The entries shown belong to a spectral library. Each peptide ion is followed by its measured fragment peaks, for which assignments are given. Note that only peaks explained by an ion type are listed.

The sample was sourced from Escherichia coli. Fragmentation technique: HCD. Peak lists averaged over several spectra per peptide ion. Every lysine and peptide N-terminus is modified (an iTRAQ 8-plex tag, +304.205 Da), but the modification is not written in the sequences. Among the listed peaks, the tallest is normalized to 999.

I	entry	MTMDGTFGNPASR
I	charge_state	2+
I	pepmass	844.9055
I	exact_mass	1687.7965
mass/charge    int            ion
--------------------------------------------
104.054        110            imm M
158.093        140            y1-NH3
175.120        942            y1
245.126        103            y2-NH3
305.211        337            tag ion
408.259        185            a1
413.217        319            y4-NH3
430.244        322            y4
436.252        753            b1
519.291        127            b2-H2O
537.300        151            b2
601.305        159            y6
748.377        123            y7
783.369        230            b4
906.449        999            y9
1021.476       205            y10
1152.512       202            y11
1253.571       424            y12
How sure: 0.99

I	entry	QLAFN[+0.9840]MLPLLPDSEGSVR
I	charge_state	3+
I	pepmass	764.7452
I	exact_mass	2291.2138
mass/charge    int            ion
--------------------------------------------
101.072        227            imm Q
102.056        148            imm E
104.054        190            imm M
175.120        370            y1
305.211        323            tag ion
418.243        159            y4
433.272        404            b1
546.355        205            b2
617.399        272            b3
634.321        408            y6
749.349        164            y7
846.401        999            y8
879.486        346            b5
1010.535       488            b6
1011.523       176            b6 iso1
1123.610       226            b7
1169.611       243            y11
How sure: 0.99